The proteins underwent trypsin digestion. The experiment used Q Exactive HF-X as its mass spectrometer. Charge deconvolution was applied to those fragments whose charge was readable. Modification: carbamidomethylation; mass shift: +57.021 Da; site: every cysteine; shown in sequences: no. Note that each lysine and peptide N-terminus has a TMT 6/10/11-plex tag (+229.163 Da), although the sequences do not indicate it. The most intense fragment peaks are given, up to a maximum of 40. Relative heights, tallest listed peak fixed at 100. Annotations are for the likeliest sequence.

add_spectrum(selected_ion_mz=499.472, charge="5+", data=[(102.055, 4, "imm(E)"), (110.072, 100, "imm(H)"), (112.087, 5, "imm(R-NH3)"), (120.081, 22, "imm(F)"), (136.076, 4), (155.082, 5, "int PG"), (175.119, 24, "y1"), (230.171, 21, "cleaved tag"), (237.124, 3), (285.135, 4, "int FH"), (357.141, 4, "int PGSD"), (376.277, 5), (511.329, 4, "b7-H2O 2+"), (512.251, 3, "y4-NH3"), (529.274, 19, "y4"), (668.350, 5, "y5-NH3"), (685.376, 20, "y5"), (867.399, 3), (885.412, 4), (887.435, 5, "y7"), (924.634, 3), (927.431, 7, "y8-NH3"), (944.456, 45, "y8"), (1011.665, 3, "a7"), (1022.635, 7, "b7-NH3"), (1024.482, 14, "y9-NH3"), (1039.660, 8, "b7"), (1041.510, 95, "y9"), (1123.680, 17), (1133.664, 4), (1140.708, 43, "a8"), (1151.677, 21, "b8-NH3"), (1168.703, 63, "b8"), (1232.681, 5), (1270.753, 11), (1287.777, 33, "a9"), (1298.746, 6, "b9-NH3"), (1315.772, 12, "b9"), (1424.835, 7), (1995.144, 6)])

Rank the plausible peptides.
1. RRPSLLSEFHPGSDRPQER, probability 99%